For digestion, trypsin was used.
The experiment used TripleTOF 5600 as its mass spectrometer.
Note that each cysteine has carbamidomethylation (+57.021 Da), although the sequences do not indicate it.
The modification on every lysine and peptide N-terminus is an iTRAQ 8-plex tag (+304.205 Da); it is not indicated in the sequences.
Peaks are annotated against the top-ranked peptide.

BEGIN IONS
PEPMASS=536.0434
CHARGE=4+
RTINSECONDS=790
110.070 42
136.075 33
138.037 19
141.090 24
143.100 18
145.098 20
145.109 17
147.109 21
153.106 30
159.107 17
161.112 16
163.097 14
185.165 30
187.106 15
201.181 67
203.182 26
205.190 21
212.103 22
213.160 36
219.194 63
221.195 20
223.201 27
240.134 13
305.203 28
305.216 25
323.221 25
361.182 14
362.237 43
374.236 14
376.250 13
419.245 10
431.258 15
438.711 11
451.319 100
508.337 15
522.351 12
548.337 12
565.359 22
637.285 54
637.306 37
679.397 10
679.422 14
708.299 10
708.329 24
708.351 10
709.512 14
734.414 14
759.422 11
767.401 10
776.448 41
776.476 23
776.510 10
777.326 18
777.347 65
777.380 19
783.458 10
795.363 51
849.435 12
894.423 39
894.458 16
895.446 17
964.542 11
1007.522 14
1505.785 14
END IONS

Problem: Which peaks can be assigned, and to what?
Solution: b1 = 362.237, y1 = 451.319, y2-17 = 548.337, y2 = 565.359, b3 = 637.285, y3 = 679.397, b4 = 708.329, y4-17 = 759.422, y4 = 776.448, b5-18 = 777.347, b5 = 795.363, b6 = 894.423, y6 = 964.542, b7 = 1007.522

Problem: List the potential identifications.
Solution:
#1 GCDASVLVASTPNNK, high, 99%